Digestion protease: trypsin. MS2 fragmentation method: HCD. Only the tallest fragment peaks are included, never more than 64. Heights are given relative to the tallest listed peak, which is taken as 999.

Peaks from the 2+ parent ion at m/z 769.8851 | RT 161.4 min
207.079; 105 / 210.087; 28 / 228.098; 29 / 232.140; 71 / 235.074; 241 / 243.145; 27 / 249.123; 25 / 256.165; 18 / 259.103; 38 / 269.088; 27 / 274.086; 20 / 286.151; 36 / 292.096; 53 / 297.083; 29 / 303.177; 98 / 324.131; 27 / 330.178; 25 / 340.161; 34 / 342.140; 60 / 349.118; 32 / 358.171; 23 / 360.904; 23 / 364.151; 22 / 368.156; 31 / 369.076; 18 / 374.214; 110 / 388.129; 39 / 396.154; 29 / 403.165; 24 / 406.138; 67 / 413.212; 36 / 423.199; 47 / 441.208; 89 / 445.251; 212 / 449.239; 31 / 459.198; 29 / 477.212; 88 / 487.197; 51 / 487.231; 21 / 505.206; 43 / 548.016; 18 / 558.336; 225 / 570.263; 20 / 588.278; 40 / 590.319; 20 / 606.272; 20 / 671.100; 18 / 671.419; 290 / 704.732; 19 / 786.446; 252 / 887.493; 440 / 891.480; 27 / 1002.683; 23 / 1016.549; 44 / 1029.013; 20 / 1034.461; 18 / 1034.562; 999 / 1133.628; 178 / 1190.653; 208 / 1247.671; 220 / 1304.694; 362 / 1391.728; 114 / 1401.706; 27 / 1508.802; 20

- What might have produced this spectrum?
  M[+15.9949]SGGGVFTDILAAAGR - 0.99

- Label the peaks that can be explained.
  232.140 is y2, 303.177 is y3, 374.214 is y4, 445.251 is y5, 558.336 is y6, 671.419 is y7, 786.446 is y8, 887.493 is y9, 1034.562 is y10, 1133.628 is y11, 1190.653 is y12, 1247.671 is y13, 1304.694 is y14, 1391.728 is y15, 235.074 is b2, 292.096 is b3, 349.118 is b4, 406.138 is b5, 505.206 is b6, 286.151 is y3-NH3, 1016.549 is y10-H2O, 228.098 is b3-CH4SO, 274.086 is b3-H2O, 342.140 is b5-CH4SO, 388.129 is b5-H2O, 441.208 is b6-CH4SO, 487.197 is b6-H2O, 588.278 is b7-CH4SO, 207.079 is a2, 477.212 is a6, 249.123 is internal FT, 256.165 is internal LAA, 259.103 is internal SGGG, 364.151 is internal FTD